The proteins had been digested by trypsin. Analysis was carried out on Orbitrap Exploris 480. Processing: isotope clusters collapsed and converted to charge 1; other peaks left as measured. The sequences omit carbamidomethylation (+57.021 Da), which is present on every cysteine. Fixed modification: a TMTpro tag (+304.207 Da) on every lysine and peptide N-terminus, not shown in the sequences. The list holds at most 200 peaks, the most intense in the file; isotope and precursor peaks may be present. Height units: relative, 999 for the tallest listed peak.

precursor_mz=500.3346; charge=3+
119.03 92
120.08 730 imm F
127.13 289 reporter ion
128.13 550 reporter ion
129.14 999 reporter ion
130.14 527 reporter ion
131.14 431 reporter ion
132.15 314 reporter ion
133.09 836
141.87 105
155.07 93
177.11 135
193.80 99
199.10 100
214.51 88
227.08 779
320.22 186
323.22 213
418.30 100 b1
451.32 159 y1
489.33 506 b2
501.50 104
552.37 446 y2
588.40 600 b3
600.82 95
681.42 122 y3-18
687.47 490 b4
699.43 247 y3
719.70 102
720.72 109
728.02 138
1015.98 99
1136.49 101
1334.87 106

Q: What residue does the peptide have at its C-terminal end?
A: Lysine (K)

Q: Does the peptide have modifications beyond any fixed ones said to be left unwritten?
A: No.

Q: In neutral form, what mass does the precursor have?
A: Take the m/z, subtract 1.00728, multiply what remains by 3, and you get 1497.982 Da.

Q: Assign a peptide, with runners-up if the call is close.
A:
1) LAVVLFTK, probability 0.99

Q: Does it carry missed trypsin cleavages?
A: There are none.

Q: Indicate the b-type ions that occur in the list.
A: b1, b2, b3 and b4.